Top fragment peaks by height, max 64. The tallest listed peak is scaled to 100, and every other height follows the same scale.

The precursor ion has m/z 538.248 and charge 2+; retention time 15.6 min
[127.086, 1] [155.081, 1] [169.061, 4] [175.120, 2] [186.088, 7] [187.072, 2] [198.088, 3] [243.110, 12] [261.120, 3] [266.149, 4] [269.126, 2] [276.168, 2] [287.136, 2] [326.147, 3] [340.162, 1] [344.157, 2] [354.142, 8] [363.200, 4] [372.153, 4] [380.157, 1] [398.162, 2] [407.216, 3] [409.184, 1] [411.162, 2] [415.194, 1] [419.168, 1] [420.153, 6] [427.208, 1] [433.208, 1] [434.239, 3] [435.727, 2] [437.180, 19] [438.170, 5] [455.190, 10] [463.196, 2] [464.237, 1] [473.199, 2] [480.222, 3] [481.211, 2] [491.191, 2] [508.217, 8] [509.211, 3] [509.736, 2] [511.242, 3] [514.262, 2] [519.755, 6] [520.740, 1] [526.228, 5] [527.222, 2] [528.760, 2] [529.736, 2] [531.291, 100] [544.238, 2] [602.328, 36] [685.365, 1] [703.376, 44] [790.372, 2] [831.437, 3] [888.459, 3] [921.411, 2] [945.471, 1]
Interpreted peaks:
127.086,a2
155.081,b2
509.736,y8^2+
529.736,parent-NH3^2+
790.372,y6
921.411,y7
Match: GPMNEDREK, 0.90
Molecular formula: C42H70N14O17S
Monoisotopic mass: 1074.4764 Da
Matched intensity: 2%
Bond coverage: 3 of 8
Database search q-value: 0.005
Neutral mass: 1074.481 Da
Residues whose order the peaks leave open: N4-K9

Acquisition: The proteins had been digested by trypsin. The instrument in this experiment was Orbitrap Fusion Lumos; ions were fragmented by HCD.